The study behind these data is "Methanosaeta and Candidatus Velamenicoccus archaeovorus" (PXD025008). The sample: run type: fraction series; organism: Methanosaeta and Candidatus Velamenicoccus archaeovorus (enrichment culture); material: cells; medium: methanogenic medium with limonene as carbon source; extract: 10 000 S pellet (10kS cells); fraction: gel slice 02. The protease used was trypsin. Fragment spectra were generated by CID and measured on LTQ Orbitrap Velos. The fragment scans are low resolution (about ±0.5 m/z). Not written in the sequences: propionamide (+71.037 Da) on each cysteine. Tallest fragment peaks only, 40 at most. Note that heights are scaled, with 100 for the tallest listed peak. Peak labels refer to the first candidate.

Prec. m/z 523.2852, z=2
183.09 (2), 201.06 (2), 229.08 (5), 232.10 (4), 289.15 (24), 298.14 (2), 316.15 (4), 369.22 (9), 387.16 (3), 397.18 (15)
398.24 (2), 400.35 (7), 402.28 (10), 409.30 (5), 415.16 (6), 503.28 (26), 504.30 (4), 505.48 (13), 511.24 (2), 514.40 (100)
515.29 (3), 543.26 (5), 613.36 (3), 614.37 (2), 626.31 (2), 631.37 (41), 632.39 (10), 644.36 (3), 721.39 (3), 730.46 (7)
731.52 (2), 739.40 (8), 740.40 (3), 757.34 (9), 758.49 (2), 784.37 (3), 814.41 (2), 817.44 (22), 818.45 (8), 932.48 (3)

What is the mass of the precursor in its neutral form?
Multiplying (m/z − 1.00728) by 2 gives a neutral mass of 1044.556 Da.

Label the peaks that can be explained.
a2: 201.06
b2: 229.08
y2: 232.10
y3: 289.15
b3-H2O: 298.14
b3: 316.15
a4: 387.16
b4-H2O: 397.18
b4-H2O 13C: 398.24
y4: 402.28
y8²⁺: 409.30
b4: 415.16
y5: 503.28
y5 13C: 504.30
precursor-H2O²⁺: 514.40
b5: 543.26
y6-H2O: 613.36
b6-H2O: 626.31
y6: 631.37
y6 13C: 632.39
b6: 644.36
y7: 730.46
y7 13C: 731.52
b7-H2O: 739.40
b7: 757.34
b7 13C: 758.49
b8: 814.41
y8: 817.44
y8 13C: 818.45
y9: 932.48

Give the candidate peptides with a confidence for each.
LDSVQTIGGR
Estimated confidence: 99%